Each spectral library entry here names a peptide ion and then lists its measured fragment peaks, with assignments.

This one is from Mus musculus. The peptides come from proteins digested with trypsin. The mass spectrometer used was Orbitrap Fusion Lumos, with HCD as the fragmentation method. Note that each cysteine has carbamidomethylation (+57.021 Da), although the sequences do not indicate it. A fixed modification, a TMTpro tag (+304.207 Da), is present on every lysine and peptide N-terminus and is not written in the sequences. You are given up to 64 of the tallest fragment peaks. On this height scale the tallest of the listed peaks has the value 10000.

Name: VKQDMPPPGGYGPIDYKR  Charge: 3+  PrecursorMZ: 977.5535
#1 '175.1193','2513' = y1
#2 '178.2546','3463'
#3 '178.2647','6333'
#4 '210.0251','878'
#5 '213.1602','885'
#6 '230.1705','2561'
#7 '305.2148','1659' = whole tag
#8 '357.1783','2336'
#9 '376.2888','1696' = a1
#10 '382.5467','768'
#11 '385.7444','1048' = y3 2+
#12 '388.2895','1266'
#13 '404.2820','3221' = b1
#14 '451.3209','1668'
#15 '528.3138','806'
#16 '528.8138','1033'
#17 '531.3369','839' = b4-H2O 2+
#18 '539.8377','1406'
#19 '540.3395','10000' = b4 2+
#20 '591.8632','1728'
#21 '601.3459','863'
#22 '605.8604','6807' = b5 2+
#23 '615.3699','1017'
#24 '654.3863','3561' = b6 2+
#25 '700.8830','819'
#26 '763.9168','2643' = y11 2+
#27 '770.4850','6039' = y3
#28 '803.7166','783'
#29 '807.4338','1128' = internal KQDM
#30 '811.9454','1061'
#31 '812.4459','7254' = y12 2+
#32 '830.5133','1293'
#33 '836.5876','986' = b2
#34 '854.4045','863'
#35 '860.4772','1075'
#36 '860.9720','4996' = y13 2+
#37 '913.4941','1346'
#38 '924.5562','1092'
#39 '951.5421','1030'
#40 '968.5586','950'
#41 '1049.5734','807'
#42 '1050.5802','885'
#43 '1055.6115','2327'
#44 '1056.6102','2351'
#45 '1064.6213','797'
#46 '1078.6731','1388'
#47 '1079.6694','7140' = b4
#48 '1095.6538','1491' = y6
#49 '1152.6628','1974' = y7
#50 '1182.7142','1134' = a5
#51 '1209.7157','1047'
#52 '1210.7152','2704' = b5
#53 '1264.1794','1182' = y17 2+
#54 '1315.7256','940' = y8
#55 '1385.7653','1194'
#56 '1388.2681','2761'
#57 '1429.7845','1198' = y10
#58 '1509.7877','848' = y11-NH3
#59 '1526.8329','4156' = y11
#60 '1561.8025','813'
#61 '1623.8794','4033' = y12
#62 '1720.9398','5289' = y13
#63 '1851.9747','1538' = y14
#64 '1875.0409','900'
How sure: 99%

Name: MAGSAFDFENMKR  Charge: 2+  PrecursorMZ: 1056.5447
#1 '104.4679','374'
#2 '112.1680','368'
#3 '120.7127','359'
#4 '136.0753','480'
#5 '136.4381','404'
#6 '163.1644','457'
#7 '169.9642','571'
#8 '175.1188','1890' = y1
#9 '178.2625','9641'
#10 '197.1970','615'
#11 '230.1705','3338'
#12 '232.1782','580'
#13 '250.3568','508'
#14 '255.1347','524'
#15 '258.8092','533'
#16 '305.2152','2518' = whole tag
#17 '323.4838','518'
#18 '353.9243','590'
#19 '408.2600','988' = a1
#20 '435.2529','677'
#21 '436.2548','4900' = b1
#22 '446.8463','524'
#23 '452.7803','616'
#24 '454.2325','617'
#25 '482.2989','608'
#26 '507.2927','1993' = b2
#27 '509.0233','601'
#28 '514.3016','583'
#29 '562.2872','625'
#30 '564.3126','794' = b3
#31 '607.4218','810' = y2
#32 '646.2196','1029'
#33 '651.3463','1381' = b4
#34 '722.3851','912' = b5
#35 '738.4635','661' = y3
#36 '852.5038','2868' = y4
#37 '877.3494','806'
#38 '900.5331','2089'
#39 '981.5455','809' = y5
#40 '984.4771','2284' = b7
#41 '996.5974','1087'
#42 '1035.9961','716'
#43 '1047.5494','936' = precursor-H2O 2+
#44 '1048.0359','1559' = precursor-NH3 2+
#45 '1111.5858','661' = y6-NH3
#46 '1128.6146','10000' = y6
#47 '1257.1121','619'
#48 '1260.5865','747' = b9
#49 '1390.7097','1277' = y8
#50 '1461.7428','858' = y9
#51 '1605.8004','1445' = y11
#52 '1676.8430','2819' = y12
#53 '1807.8701','759'
#54 '1882.9226','1065'
#55 '1937.9293','1089'
#56 '1951.9583','2059'
#57 '1953.9550','892'
#58 '1954.9692','2939'
How sure: 99%